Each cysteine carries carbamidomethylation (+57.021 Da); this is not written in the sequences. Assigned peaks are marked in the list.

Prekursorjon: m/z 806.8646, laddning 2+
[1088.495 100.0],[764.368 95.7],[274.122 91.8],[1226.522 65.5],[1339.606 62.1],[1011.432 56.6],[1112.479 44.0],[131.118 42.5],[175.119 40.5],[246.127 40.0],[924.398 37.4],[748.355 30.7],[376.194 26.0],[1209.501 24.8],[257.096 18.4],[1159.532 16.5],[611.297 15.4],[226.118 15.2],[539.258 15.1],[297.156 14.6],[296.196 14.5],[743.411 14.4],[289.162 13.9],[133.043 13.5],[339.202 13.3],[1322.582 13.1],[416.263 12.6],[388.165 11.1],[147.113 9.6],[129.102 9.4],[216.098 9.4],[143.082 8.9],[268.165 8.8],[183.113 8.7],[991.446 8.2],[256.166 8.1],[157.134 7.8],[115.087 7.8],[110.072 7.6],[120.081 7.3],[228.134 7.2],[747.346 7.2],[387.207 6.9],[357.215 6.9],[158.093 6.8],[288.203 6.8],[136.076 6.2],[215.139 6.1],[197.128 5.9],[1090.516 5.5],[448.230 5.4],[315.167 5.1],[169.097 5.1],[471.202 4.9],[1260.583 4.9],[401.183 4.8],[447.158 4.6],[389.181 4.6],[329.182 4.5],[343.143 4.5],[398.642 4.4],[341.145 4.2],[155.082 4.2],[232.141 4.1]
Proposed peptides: unidentified
Neutral mass: 1611.715 Da

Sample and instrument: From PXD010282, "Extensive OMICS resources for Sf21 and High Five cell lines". The study covers Spodoptera frugiperda and Trichoplusia ni. Conditions of this sample: strain: Sf21; material: cells; extract: tryptic peptides, high pH reversed-phase prefractionated; method: MaxQuant Andromeda peak list, HCD FTMS. Digestion of the proteins employed trypsin. The peak lists were processed by MaxQuant, which moves fragments of known charge to their 1+ m/z.